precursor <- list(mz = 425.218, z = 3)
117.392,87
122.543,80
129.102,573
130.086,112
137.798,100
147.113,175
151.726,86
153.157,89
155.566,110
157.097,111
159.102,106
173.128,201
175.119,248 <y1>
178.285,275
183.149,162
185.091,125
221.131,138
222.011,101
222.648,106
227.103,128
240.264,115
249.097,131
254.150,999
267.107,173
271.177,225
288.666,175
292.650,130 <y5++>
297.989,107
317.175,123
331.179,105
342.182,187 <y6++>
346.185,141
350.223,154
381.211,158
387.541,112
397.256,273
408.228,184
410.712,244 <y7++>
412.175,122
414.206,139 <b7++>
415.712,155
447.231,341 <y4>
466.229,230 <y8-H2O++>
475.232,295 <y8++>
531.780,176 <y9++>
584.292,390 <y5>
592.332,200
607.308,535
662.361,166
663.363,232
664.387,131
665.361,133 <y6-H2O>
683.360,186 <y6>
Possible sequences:
* NPIEHVHSQGR - secure
Modified residues: none
Molecular formula: C53H84N20O17
Calculated monoisotopic mass: 1272.6323 Da
Matched intensity: 26%
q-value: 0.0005
Neutral mass: 1272.632 Da

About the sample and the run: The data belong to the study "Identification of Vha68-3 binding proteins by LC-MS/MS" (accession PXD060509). The sample was sourced from Drosophila melanogaster. Sample conditions: strain: S2 cell line; material: cells; extract: anti-HA immunoprecipitate, in-gel digest. The sample was digested using trypsin. Measurements were performed with Orbitrap Fusion Lumos as the instrument. Fragment peaks have been charge-reduced to 1+ wherever their charge could be determined.